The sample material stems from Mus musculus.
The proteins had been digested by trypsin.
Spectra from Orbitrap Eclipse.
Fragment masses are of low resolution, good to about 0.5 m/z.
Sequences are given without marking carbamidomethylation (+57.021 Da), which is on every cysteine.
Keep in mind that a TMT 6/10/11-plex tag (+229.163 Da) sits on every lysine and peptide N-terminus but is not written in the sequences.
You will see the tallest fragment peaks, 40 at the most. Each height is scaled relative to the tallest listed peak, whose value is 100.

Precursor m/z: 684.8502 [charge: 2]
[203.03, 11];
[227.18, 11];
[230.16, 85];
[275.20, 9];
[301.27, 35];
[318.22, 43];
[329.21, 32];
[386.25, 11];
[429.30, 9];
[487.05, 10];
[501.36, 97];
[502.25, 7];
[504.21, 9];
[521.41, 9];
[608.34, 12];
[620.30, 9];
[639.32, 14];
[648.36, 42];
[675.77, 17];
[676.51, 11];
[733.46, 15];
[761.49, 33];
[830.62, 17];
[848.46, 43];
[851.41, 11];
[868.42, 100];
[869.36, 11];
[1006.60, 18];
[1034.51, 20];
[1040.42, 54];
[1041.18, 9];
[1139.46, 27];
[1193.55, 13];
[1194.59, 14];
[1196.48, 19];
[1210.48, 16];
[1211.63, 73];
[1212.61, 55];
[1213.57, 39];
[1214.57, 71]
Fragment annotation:
a1	301.27
b1	329.21
b2	386.25
b3	501.36
b3 iso1	502.25
y3-NH3	504.21
y4	608.34
b4	648.36
precursor-H2O²⁺	675.77
a5	733.46
b5	761.49
b6	848.46
y6-NH3	851.41
y6	868.42
y6 iso1	869.36
a7	1006.60
b7	1034.51
y8	1040.42
b8	1194.59
What it could be:
1. VGDFLSWCR (confidence 0.99)
Modifications: only the fixed ones
Calculated monoisotopic mass: 1367.6859 Da
Mass error: -0.0 ppm
Bonds covered: 8 of 8
Protein: ADP-ribosyl cyclase/cyclic ADP-ribose hydrolase 2 (Bst1, Q64277)
Protein positions: 130-138
Protein's organism: Mus musculus
Measured neutral mass: 1367.686 Da